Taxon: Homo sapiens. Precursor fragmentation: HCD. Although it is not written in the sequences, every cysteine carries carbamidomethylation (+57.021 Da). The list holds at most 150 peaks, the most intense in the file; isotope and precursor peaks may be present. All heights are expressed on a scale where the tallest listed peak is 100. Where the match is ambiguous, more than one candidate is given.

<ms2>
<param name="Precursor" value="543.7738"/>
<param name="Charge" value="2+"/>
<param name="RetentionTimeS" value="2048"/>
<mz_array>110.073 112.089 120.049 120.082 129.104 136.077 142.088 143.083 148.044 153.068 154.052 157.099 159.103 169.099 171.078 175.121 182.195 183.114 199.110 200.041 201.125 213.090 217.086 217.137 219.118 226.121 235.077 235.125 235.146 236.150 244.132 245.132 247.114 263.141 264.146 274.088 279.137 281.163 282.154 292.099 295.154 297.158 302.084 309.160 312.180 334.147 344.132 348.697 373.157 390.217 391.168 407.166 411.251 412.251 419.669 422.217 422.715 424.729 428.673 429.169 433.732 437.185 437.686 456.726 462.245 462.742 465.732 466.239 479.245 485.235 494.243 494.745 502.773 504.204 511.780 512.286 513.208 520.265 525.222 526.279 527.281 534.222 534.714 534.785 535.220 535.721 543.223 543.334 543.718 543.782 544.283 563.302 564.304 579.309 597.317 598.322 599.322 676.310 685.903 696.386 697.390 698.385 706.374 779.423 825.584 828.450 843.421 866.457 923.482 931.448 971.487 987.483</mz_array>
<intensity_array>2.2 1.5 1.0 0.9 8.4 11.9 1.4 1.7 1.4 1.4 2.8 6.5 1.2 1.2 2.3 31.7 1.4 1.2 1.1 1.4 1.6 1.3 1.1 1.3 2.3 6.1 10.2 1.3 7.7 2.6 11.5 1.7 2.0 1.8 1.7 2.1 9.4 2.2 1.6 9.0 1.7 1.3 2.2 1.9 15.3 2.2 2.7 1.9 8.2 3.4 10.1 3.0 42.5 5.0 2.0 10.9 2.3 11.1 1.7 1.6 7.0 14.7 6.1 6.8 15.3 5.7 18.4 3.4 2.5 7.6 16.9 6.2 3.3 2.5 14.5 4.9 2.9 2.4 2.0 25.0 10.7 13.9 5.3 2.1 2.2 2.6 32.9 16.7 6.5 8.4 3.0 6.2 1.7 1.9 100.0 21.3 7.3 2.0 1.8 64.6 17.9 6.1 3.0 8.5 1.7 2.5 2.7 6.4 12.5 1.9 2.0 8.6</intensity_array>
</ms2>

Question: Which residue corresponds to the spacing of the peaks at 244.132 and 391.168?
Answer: The gap is 147.036, which matches methionine (M) with oxidation, residue mass 147.035.

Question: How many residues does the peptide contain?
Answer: Length: 10 residues.

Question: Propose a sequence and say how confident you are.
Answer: VGSM[+15.9949]VADVHR
Chance of being right: 0.99

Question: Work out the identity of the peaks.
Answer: 110.073 [imm(H)], 112.089 [imm(R-NH3)], 129.104 [a2], 157.099 [b2], 175.121 [y1], 219.118 [M[+15.9949]V-CO internal], 226.121 [b3-H2O], 235.077 [SM[+15.9949] internal], 244.132 [b3], 247.114 [M[+15.9949]V internal], 274.088 [GSM[+15.9949]-H2O internal], 292.099 [GSM[+15.9949] internal], 295.154 [y2-NH3], 312.180 [y2], 334.147 [SM[+15.9949]V internal], 348.697 [y6^2], 373.157 [b4-H2O], 390.217 [y7-CH4SO^2], 391.168 [b4], 411.251 [y3], 412.251 [y3 13C], 422.217 [y7^2], 422.715 [y7^2 13C], 433.732 [y8-CH4SO^2], 456.726 [y8-H2O^2], 462.245 [y9-CH4SO^2], 462.742 [y9-CH4SO^2 13C], 465.732 [y8^2], 485.235 [y9-H2O^2], 494.243 [y9^2], 494.745 [y9^2 13C], 511.780 [prec-CH4SO^2], 512.286 [prec-CH4SO^2 13C], 526.279 [y4], 527.281 [y4 13C], 543.782 [prec^2], 544.283 [prec^2 13C], 579.309 [y5-H2O], 597.317 [y5], 598.322 [y5 13C], 599.322 [y5 13C2], 676.310 [b7], 696.386 [y6], 697.390 [y6 13C], 779.423 [y7-CH4SO], 843.421 [y7], 866.457 [y8-CH4SO], 923.482 [y9-CH4SO], 987.483 [y9]

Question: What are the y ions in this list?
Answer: y1, y2, y3, y4, y5, y6, y7, y8 and y9.